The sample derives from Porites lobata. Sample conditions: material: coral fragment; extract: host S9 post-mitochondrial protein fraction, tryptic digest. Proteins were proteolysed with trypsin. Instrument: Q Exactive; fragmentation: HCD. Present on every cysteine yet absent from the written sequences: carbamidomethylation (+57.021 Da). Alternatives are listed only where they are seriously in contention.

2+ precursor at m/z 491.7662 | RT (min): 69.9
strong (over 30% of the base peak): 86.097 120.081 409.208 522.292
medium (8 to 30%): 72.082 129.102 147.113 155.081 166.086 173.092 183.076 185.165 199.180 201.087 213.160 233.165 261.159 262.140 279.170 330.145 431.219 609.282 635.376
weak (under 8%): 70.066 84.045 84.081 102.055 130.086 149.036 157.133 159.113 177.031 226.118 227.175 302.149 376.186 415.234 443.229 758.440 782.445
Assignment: EAFLLFDK, high
Mods: none | Molecular formula: C48H71N9O13 | Monoisotopic mass: 981.5171 Da | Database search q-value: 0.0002 | Measured neutral mass: 981.518 Da | Residues whose order the peaks leave open: E1-A2
Fragment annotation: y1 (147.113), y2 (262.140), y3 (409.208), y4 (522.292), y5 (635.376), y6 (782.445), b2 (201.087), y1-H2O (129.102), y1-NH3 (130.086), b2-H2O (183.076), b3-H2O (330.145), b4-H2O (443.229), a1 (102.055), a2 (173.092), internal LL-CO (199.180), internal LL (227.175), internal FL-CO (233.165), internal FL (261.159), internal LFD (376.186), imm(E-H2O) (84.045), imm(K-NH3) (84.081), imm(L/I) (86.097), imm(F) (120.081)